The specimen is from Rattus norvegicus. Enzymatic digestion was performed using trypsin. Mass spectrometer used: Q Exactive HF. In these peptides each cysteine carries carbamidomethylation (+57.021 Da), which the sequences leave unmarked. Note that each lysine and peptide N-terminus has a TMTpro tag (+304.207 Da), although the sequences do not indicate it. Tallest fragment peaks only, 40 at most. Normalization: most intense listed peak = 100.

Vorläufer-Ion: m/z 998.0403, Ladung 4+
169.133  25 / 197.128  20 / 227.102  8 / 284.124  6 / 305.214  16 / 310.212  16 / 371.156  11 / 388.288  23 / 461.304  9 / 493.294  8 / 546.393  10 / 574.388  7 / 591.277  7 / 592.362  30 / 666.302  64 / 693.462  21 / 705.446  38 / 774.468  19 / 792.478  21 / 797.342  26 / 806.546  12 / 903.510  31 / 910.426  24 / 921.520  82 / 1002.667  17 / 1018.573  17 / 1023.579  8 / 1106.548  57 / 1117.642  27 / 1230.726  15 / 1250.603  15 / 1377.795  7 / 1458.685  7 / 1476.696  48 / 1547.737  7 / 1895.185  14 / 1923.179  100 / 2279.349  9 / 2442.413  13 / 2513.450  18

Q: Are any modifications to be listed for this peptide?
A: No modification to report.

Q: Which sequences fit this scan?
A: STVLSEPVLFLKPSTAYAPEGSPVLMPAYCR [99%]

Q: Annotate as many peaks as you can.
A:
- 666.302: y5
- 797.342: y6
- 910.426: y7
- 1106.548: y9
- 1250.603: y11
- 1476.696: y13
- 1547.737: y14
- 493.294: b2
- 592.362: b3
- 705.446: b4
- 792.478: b5
- 921.520: b6
- 1018.573: b7
- 1117.642: b8
- 1230.726: b9
- 1377.795: b10
- 1923.179: b12
- 2279.349: b16
- 2442.413: b17
- 2513.450: b18
- 1458.685: y13-H2O
- 774.468: b5-H2O
- 903.510: b6-H2O
- 1895.185: a12
- 169.133: PV-CO internal
- 197.128: PV internal
- 227.102: EP internal
- 284.124: PEG internal
- 310.212: PVL internal
- 371.156: PEGS internal
- 546.393: LK internal
- 591.277: PSTAYA internal
- 693.462: FLK internal
- 806.546: LFLK internal
- 1002.667: PVLFLK internal
- 305.214: tag ion

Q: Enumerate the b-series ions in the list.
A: b2, b3, b4, b5, b6, b7, b8, b9, b10, b12, b16, b17 and b18.

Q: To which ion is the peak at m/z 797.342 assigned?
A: That's y6 at m/z 797.342, in other words the last 6 residues (MPAYCR), charge 1+.

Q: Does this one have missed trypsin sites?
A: None.

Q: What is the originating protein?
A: Oxaloacetate tautomerase FAHD1, mitochondrial (Fahd1, Q6AYQ8), residues 33 to 63.